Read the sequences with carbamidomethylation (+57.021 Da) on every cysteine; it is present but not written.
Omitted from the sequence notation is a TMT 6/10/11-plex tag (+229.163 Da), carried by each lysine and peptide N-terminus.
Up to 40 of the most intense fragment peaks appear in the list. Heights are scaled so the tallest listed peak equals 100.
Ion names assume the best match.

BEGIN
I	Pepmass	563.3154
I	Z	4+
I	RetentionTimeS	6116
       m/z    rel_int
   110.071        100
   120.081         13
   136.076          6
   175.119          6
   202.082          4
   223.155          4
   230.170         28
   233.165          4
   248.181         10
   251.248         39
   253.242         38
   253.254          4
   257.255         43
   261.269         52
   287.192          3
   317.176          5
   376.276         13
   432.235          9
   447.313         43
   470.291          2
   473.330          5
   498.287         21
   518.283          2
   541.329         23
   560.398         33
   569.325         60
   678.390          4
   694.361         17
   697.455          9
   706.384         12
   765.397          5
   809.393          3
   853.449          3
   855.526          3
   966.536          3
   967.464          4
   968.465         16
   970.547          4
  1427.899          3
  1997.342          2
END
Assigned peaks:
376.276,y(1)+
447.313,y(2)+
560.398,y(3)+
697.455,y(4)+
855.526,y(6)+
970.547,y(7)+
287.192,b(1)+
498.287,b(3)+
569.325,b(4)+
706.384,b(5)+
853.449,b(6)+
966.536,b(7)+
518.283,b(8)-H2O++
470.291,a(3)+
541.329,a(4)+
678.390,a(5)+
202.082,int. SN
110.071,imm. H
120.081,imm. F
230.170,tag ion
Proposed sequence: GPNAHFISNIDGTHLAK [99%]
Modified residues: only the fixed ones | Error: +0.1 ppm | Bonds covered: 12 of 16 | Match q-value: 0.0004 | From protein: Glucose-6-phosphate isomerase (MGAL_10B071331, A0A8B6H328) | Observed mass: 2249.232 Da | Order not shown by the fragments: P2-N3, S8-I10, G12-T13

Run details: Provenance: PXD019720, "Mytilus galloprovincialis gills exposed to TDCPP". The sample was taken from Mytilus galloprovincialis. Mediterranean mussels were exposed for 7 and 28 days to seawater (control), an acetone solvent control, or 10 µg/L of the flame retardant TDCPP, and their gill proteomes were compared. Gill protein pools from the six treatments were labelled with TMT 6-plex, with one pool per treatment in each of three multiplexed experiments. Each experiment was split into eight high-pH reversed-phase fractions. Conditions of this sample: run type: fraction series; material: gills; mixed conditions: control, solvent control (acetone) and TDCPP 10 µg/L at 7 and 28 days; extract: high pH reversed-phase peptide fraction; fraction: fraction 8. Digestion of the proteins employed trypsin. The instrument was LTQ Orbitrap Elite.